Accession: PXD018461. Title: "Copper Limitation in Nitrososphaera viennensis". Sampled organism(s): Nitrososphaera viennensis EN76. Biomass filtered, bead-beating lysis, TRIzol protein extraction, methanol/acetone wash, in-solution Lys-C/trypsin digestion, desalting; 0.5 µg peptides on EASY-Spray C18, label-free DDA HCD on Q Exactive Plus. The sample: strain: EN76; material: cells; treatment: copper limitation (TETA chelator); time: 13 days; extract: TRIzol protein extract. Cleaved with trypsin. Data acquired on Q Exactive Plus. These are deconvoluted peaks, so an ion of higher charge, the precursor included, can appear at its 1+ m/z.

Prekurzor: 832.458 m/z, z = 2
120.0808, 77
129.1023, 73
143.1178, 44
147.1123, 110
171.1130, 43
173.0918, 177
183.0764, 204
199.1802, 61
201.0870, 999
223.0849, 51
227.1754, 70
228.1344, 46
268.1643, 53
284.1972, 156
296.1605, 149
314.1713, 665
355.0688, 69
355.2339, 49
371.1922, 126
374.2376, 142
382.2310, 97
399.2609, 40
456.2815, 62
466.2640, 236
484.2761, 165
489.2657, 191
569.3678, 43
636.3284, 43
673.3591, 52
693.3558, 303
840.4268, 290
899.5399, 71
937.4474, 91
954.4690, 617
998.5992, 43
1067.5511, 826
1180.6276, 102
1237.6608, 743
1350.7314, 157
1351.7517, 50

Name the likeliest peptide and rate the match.
EALLGILNFGFDNLK (confidence 99%)

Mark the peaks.
b2 = 201.0870, y9 = 1067.5511, y11 = 1237.6608, b3 = 314.1713, y8 = 954.4690, y6 = 693.3558, y7 = 840.4268, b5-H2O = 466.2640, b2-H2O = 183.0764, y4 = 489.2657, a2 = 173.0918, b5 = 484.2761, y12 = 1350.7314, int(LLG) = 284.1972, b3-H2O = 296.1605, y3 = 374.2376, y1 = 147.1123, y10 = 1180.6276, y8-NH3 = 937.4474, Imm-F = 120.0808, y1-H2O = 129.1023, int(LL) = 227.1754, a5 = 456.2815, int(LL-CO) = 199.1802, int(ALLG) = 355.2339, int(LN) = 228.1344, int(LG-CO) = 143.1178, y5 = 636.3284, int(LG) = 171.1130

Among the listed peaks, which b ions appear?
b2, b3 and b5.

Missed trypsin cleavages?
Missed cleavages: none.

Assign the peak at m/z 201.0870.
The ion b2 gives the peak at m/z 201.0870; it corresponds to the first 2 residues (EA), charge 1+.

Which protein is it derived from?
GCN5-related N-acetyltransferase (NVIE_016300, A0A060HRS4), residues 121 to 135.